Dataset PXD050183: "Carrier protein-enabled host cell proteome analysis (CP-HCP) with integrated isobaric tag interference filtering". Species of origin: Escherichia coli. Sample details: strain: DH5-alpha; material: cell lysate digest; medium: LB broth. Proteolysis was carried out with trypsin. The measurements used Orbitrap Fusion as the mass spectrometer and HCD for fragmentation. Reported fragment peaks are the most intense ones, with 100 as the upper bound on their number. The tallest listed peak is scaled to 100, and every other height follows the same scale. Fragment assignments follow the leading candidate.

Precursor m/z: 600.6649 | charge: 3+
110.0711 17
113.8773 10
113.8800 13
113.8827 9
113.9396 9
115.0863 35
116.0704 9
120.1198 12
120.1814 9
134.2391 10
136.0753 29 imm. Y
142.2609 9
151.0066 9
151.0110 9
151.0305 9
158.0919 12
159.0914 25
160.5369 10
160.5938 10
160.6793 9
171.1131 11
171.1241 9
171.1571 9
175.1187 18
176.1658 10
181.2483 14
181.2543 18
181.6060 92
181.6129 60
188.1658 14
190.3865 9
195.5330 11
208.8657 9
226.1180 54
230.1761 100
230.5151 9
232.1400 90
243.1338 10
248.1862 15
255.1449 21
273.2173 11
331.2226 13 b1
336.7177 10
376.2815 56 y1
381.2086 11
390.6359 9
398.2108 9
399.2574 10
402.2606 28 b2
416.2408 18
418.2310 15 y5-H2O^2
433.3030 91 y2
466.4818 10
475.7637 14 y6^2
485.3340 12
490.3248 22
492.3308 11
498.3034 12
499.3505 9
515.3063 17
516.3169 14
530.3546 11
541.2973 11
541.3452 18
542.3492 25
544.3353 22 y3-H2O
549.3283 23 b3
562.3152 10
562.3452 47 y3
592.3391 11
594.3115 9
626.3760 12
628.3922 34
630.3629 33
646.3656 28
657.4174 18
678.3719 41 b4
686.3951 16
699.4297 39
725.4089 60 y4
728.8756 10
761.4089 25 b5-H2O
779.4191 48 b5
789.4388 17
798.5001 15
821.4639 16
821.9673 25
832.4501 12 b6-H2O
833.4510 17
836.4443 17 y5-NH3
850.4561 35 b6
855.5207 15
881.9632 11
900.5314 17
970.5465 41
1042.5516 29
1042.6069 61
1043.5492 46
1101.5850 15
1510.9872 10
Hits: {"(tmt)-TAFETAPQYEGK(tmt)": "confident"}
Formula: C76[13C]8H128N16[15N]2O25; Monoisotopic mass: 1798.9507 Da; Intensity explained: 26%; Bond coverage: 10 of 11; Source protein: Ketol-acid reductoisomerase (NADP(+)) (ilvC, P58256); Residues whose order the peaks leave open: P7-Q8